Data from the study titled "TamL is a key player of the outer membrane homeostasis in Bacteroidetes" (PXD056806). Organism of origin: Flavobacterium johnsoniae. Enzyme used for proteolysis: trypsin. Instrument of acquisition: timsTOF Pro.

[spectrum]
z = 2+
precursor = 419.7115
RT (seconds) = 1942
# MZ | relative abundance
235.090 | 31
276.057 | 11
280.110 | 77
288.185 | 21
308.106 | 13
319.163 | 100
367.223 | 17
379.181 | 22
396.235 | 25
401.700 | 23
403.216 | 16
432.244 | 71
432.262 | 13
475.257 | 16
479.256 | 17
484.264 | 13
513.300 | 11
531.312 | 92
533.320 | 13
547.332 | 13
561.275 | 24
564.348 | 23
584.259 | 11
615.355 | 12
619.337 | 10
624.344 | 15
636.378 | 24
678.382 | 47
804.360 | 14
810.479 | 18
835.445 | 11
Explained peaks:
319.16 → y3 +DGK
432.24 → y4 +I
531.31 → y5 +V
678.38 → y6 +F
308.11 → b2 +C[+57.0215]F
513.30 → y5-H2O
280.11 → a2
379.18 → a3
475.26 → internal-FVID
Putative IDs:
1. C[+57.0215]FVIDGK [very strong, 99%]
Chemical formula: C37H59N9O11S | Intensity explained: 54% | Bonds covered: 4 of 6 | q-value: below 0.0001